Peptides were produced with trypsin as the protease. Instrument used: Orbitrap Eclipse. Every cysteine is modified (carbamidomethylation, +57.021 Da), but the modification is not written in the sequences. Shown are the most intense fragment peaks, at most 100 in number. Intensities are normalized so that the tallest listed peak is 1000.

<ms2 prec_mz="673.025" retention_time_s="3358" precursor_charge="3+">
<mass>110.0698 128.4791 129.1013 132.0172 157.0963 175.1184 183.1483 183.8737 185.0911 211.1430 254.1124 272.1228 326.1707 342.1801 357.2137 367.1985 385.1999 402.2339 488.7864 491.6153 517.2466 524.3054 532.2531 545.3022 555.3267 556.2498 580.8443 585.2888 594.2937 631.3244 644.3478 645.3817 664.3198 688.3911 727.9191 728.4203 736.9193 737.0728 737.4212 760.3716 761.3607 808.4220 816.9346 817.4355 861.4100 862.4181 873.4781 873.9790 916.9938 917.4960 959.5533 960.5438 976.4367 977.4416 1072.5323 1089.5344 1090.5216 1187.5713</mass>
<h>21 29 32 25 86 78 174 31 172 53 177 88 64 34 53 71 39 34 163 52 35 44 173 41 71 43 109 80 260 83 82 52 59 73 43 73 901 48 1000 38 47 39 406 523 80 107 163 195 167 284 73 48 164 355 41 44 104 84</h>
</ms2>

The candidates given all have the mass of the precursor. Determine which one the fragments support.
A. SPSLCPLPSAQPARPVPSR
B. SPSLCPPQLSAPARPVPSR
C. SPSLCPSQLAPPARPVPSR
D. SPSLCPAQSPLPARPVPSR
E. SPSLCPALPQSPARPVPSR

SPSLCPSQLAPPARPVPSR, listed as C.

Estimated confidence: 99%
Fragment ions: a2 at 157.10, y1 at 175.12, b2 at 185.09, b3-H2O at 254.11, b3 at 272.12, y3-NH3 at 342.18, b4-H2O at 367.20, y9++ at 488.79, y10++ at 524.31, y5 at 555.33, y11++ at 580.84, y13++ at 688.39, y14-H2O++ at 727.92, y14-H2O++ M+1 at 728.42, y14++ at 736.92, y14++ M+1 at 737.42, y15-NH3++ at 808.42, y15++ at 816.93, y15++ M+1 at 817.44, y16++ at 873.48, y16++ M+1 at 873.98, y17++ at 916.99, y17++ M+1 at 917.50